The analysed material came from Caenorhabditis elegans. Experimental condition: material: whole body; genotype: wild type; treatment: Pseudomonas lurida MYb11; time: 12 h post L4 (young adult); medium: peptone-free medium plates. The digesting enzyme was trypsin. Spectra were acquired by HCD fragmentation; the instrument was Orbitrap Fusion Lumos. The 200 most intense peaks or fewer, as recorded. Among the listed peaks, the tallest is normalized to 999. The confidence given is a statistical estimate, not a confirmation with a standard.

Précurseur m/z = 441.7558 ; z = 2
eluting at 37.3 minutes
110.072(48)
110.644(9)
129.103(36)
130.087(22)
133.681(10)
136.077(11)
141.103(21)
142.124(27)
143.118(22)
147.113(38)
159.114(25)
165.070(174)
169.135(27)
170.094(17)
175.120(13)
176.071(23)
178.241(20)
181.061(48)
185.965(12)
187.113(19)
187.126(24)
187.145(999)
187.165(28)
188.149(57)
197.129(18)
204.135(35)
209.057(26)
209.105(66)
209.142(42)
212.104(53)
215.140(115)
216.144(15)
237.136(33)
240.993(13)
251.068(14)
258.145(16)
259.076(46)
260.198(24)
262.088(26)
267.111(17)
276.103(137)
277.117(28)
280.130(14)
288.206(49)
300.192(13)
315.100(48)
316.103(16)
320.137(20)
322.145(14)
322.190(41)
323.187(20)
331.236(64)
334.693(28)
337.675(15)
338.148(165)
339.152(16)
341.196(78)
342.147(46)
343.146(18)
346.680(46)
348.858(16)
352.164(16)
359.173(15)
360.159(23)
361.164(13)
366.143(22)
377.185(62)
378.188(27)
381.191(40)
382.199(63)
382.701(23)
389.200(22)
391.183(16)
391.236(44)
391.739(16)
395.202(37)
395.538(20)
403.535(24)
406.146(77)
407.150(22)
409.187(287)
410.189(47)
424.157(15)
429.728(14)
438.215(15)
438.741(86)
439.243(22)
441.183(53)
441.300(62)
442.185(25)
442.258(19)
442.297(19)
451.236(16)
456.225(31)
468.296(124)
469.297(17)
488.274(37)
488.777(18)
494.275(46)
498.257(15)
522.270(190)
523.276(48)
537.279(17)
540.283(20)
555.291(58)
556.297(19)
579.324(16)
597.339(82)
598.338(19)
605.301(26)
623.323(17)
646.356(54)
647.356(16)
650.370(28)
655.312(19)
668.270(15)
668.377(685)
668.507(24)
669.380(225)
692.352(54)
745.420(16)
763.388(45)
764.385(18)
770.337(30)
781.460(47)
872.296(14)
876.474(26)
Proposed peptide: TIAEHALK
Est. probability: 0.99
Also possible: none
Elemental formula: C39H67N11O12; Monoisotopic mass: 881.4971 Da; Precursor mass error: -0.0 ppm; Explained intensity: 53%; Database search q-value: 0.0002; Protein: transketolase (tkt-1, O17759); Position in protein: 542-549; Species: Caenorhabditis elegans; Stretches of unproven order: none
Interpreted peaks: 147.113 (y1) | 260.198 (y2) | 331.236 (y3) | 468.296 (y4) | 597.339 (y5) | 668.377 (y6) | 334.693 (y6(2+)) | 781.460 (y7) | 391.236 (y7(2+)) | 215.140 (b2) | 623.323 (b6) | 129.103 (y1-18) | 130.087 (y1-17) | 579.324 (y5-18) | 650.370 (y6-18) | 197.129 (b2-18) | 187.145 (a2) | 209.105 (internal HA) | 267.111 (internal EH) | 320.137 (internal AEH-18) | 322.190 (internal HAL) | 338.148 (internal AEH) | 409.187 (internal AEHA) | 451.236 (internal IAEH) | 110.072 (imm. H) | 188.149 (a2 M+1) | 216.144 (b2 M+1) | 339.152 (internal AEH M+1) | 391.739 (y7(2+) M+1) | 410.189 (internal AEHA M+1) | 469.297 (y4 M+1) | 598.338 (y5 M+1) | 669.380 (y6 M+1)